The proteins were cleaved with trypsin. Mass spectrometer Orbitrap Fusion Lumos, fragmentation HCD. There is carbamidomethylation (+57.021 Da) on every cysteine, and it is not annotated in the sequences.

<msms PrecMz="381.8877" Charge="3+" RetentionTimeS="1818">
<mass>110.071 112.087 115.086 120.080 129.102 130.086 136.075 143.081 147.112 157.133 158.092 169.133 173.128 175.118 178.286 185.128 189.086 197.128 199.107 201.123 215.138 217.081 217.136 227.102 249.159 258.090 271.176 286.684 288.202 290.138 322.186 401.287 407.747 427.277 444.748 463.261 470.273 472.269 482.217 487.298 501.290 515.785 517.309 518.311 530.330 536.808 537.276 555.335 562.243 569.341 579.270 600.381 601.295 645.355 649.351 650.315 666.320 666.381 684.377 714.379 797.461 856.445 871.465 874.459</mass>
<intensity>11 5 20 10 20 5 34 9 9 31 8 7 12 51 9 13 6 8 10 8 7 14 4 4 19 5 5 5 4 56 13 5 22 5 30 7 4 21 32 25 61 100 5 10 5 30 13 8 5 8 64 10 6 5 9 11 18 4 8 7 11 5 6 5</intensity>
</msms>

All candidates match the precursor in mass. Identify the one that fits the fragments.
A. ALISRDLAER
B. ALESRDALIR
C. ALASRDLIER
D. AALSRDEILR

Best fit: D
b and y ions matched to peaks: 4 for A, 6 for B, 6 for C and 10 for D.

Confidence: almost certain
Fragment assignments:
- 112.087: Imm-R-NH3
- 115.086: a2
- 143.081: b2
- 158.092: y1-NH3
- 175.118: y1
- 271.176: y2-NH3
- 288.202: y2
- 401.287: y3
- 444.748: y7^2
- 501.290: y8^2
- 530.330: y4
- 536.808: y9^2
- 645.355: y5
- 856.445: b8
- 871.465: y7-NH3